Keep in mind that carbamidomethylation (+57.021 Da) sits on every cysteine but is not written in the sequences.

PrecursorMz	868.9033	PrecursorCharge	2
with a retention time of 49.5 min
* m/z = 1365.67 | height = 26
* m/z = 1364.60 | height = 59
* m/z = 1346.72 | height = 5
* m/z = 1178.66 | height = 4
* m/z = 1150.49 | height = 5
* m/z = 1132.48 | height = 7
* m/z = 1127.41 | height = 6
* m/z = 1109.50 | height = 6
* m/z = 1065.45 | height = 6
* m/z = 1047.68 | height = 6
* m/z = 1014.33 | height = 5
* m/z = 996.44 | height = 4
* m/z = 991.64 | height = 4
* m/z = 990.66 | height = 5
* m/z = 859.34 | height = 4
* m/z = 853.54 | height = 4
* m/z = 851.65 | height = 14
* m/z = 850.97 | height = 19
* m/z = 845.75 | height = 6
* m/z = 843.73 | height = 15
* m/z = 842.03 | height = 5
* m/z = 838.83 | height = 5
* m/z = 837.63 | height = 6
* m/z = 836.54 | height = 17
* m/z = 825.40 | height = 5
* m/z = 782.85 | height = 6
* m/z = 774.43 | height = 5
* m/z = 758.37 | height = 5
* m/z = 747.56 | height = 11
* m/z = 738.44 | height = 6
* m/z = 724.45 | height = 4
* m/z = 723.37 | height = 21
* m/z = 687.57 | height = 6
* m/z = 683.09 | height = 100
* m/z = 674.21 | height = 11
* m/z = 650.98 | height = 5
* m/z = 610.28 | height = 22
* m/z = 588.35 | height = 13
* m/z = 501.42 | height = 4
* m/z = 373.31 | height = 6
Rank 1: ATAEPSDNDILSQM[Oxidation]TK, highly likely
Modified residues: oxidation on M14
Theoretical neutral mass: 1735.7934 Da
Error: -0.8 ppm
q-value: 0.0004
From protein: Apurinic-apyrimidinic endonuclease 1 (APN1, P22936)
Order taken from the database: A1-T2, P5-D7, N8-D9, S12-K16
Marked peaks:
373.31	b4
610.28	y5
674.21	y12-H2O^2 or y12-NH3^2
683.09	y12^2
723.37	y6
724.45	y6 iso1
747.56	y13^2
758.37	a8
782.85	y14^2
836.54	y7
837.63	y7 iso1
996.44	b10-H2O
1014.33	b10
1047.68	y9-H2O
1065.45	y9
1109.50	b11-H2O
1127.41	b11
1346.72	y12-H2O
1364.60	y12
1365.67	y12 iso1

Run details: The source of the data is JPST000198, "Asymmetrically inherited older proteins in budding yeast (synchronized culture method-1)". The origin of the sample is Saccharomyces cerevisiae. Conditions of this sample: material: mother cells; treatment: alpha-factor synchronization; time: one cell cycle after G1 release; fraction: fraction 2. The peptides come from proteins digested with trypsin. Source instrument: LTQ Orbitrap. Fragments were measured at unit resolution, so match them within 0.5 m/z.